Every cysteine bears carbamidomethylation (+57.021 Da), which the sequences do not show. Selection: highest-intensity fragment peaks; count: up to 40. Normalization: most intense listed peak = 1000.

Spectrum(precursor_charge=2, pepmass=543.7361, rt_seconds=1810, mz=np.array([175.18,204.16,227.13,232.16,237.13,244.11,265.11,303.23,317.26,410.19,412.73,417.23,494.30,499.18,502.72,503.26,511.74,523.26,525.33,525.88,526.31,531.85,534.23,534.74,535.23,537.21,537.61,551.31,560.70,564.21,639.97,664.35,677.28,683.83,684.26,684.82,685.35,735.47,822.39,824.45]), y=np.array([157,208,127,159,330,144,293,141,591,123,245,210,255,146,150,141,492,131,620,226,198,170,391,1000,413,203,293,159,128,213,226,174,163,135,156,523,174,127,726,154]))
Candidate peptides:
  FDM(ox)LM(ox)NQR [99%]
Elemental formula: C44H71N13O15S2; Theoretical neutral mass: 1085.4634 Da; Error: -5.3 ppm; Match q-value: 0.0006; Protein: DUF6815 domain-containing protein (AB1Y20_007613, A0AB34IVD7); Species: Prymnesium parvum; Neutral mass: 1085.458 Da
Peak annotations: 175.18: y1, 303.23: y2, 410.19: b3, 412.73: y6^2, 417.23: y3, 523.26: b4, 534.74: precursor-H2O^2, 564.21: y4, 677.28: y5, 824.45: y6

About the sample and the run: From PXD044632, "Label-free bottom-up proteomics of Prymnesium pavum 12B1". The biological source of the sample is Prymnesium parvum. Conditions of this sample: strain: 12B1; material: lyophilized cell pellet; extract: tryptic peptides (urea/SDS lysate). The peptides result from digestion with trypsin. Instrument: Orbitrap Fusion (fragmentation by CID). The fragment scans are low resolution (about ±0.5 m/z).